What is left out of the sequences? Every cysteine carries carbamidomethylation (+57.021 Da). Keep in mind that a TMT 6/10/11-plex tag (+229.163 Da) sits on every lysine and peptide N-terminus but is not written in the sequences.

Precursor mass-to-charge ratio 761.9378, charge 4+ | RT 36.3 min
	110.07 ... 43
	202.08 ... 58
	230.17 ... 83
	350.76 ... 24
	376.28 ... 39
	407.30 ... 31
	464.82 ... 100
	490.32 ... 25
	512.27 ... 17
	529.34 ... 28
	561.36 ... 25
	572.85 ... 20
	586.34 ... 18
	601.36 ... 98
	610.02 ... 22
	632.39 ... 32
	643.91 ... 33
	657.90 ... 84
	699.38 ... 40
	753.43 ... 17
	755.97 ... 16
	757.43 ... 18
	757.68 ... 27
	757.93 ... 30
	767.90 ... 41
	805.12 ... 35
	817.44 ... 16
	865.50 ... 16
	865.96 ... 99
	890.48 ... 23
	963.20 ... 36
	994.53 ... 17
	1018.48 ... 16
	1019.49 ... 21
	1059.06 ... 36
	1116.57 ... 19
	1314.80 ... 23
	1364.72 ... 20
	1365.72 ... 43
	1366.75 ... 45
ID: none found
Measured neutral mass: 3043.722 Da

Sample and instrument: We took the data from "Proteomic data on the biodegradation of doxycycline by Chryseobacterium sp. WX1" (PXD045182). Source organism: Chryseobacterium sp. P567. Conditions of this sample: strain: WX1; material: cells; time: 24 h; medium: doxycycline degradation medium. The proteins were cleaved with trypsin. Fragmentation: HCD; instrument: Orbitrap Exploris 480.